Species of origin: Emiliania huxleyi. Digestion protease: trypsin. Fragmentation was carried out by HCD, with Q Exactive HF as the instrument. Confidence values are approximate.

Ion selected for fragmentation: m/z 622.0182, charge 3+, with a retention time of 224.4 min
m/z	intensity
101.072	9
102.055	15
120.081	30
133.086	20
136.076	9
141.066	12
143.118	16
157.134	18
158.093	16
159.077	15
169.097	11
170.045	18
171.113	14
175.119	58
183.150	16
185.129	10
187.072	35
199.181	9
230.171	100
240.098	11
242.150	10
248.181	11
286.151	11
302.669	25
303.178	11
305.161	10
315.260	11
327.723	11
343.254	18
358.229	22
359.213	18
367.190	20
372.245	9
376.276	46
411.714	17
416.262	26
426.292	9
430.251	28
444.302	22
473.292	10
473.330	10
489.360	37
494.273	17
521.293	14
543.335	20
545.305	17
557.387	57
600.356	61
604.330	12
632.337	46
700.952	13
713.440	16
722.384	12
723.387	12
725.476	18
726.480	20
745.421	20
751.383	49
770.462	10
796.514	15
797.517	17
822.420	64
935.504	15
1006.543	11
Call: [TMT6plex]-QYTEALALLSELQR
Match confidence: almost certain
Modified residues: a TMT 6/10/11-plex tag on the N-terminus
Theoretical neutral mass: 1863.0305 Da
Precursor mass error: +1.2 ppm
Matched intensity: 39%
Observed mass: 1863.033 Da
Fragment assignments:
Imm-Q: 101.072
Imm-E: 102.055
Imm-Y: 136.076
y1-NH3: 158.093
y1: 175.119
cleaved tag: 230.171
y2-NH3: 286.151
y2: 303.178
b1: 358.229
y3: 416.262
b2: 521.293
y4: 545.305
b3-H2O: 604.330
y5: 632.337
a4: 723.387
y6: 745.421
b4: 751.383
b5: 822.420
b6: 935.504
b7: 1006.543